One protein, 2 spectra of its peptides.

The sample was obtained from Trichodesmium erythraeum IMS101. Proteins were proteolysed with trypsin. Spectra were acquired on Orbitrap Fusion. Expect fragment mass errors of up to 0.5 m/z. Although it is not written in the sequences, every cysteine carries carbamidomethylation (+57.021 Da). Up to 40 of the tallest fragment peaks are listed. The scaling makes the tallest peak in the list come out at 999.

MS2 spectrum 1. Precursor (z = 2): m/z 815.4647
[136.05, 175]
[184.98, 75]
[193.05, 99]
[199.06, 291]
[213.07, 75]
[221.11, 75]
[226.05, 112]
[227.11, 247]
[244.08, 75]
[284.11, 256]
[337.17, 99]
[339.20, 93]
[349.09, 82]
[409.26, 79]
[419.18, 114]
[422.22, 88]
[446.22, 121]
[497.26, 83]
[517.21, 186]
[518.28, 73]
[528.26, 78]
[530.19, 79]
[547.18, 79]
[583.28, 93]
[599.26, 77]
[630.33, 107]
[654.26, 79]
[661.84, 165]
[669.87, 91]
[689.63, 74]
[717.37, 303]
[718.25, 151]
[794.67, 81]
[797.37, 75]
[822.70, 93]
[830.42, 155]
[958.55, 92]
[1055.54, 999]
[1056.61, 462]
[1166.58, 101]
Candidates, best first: {"ILGYQPQISLAEGLK": 0.99}
Peak labels:
immonium Y	136.05
a2+	199.06
b2+	227.11
b3+	284.11
a4+	419.18
y4+	446.22
y5+	517.21
y5+ iso1	518.28
y10++	528.26
a5+	547.18
y11-H2O++	583.28
y6+	630.33
b6-H2O+	654.26
y7+	717.37
y7+ iso1	718.25
y8+	830.42
y9+	958.55
y10+	1055.54
y10+ iso1	1056.61
b11-H2O+ or y11-NH3+	1166.58

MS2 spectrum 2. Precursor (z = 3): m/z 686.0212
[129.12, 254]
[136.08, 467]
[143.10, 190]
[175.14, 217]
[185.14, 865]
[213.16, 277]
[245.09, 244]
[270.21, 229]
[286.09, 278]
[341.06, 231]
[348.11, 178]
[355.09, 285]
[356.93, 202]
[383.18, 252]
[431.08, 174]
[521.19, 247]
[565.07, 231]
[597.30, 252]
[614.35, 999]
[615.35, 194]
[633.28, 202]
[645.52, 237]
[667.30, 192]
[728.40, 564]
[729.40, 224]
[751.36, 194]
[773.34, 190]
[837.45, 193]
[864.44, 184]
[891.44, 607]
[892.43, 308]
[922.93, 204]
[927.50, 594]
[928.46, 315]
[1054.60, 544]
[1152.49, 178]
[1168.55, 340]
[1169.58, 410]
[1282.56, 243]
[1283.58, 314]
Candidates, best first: {"VIGIDEFNNYYNPTLKR": 0.99}
Peak labels:
immonium Y	136.08
y1+	175.14
a2+	185.14
b2+	213.16
b3+	270.21
y2-NH3+	286.09
b4+	383.18
y5-NH3+	597.30
y5+	614.35
y5+ iso1	615.35
y10-NH3++ or y10-H2O++	633.28
y6+	728.40
y6+ iso1	729.40
y13++	837.45
y7+	891.44
y7+ iso1	892.43
y15++	922.93
y8+	1054.60
y9+	1168.55
y10+	1282.56

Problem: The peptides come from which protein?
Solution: NAD-dependent epimerase/dehydratase (Tery_2514, Q111V4).

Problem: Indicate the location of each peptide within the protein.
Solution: VIGIDEFNNYYNPTLKR (28-44), ILGYQPQISLAEGLK (291-305).

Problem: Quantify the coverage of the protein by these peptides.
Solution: Together they cover 32 out of 316 residues (10%).